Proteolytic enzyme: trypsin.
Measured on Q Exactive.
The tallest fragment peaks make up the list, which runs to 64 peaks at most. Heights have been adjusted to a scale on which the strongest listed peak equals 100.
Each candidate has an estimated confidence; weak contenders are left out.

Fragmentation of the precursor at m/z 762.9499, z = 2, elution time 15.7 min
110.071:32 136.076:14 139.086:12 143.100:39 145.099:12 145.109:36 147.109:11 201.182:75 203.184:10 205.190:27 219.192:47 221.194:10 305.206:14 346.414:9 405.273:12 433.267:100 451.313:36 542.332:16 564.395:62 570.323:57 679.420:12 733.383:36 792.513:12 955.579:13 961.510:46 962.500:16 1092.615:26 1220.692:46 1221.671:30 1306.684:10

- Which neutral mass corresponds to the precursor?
  Applying (m/z − 1.00728) × 2 yields 1523.885 Da.

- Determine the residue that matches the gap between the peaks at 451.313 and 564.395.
  That is a gap of 113.082, so it matches leucine or isoleucine (L/I) (residue mass 113.084).

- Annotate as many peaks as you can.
  H immonium (110.071), Y immonium (136.076), a1 (405.273), b1 (433.267), y1 (451.313), a2 (542.332), y2 (564.395), b2 (570.323), y3 (679.420), b3 (733.383), y4 (792.513), y6 (1092.615)

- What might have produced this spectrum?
    [iTRAQ8plex]-QHYIDLK[iTRAQ8plex] (0.99)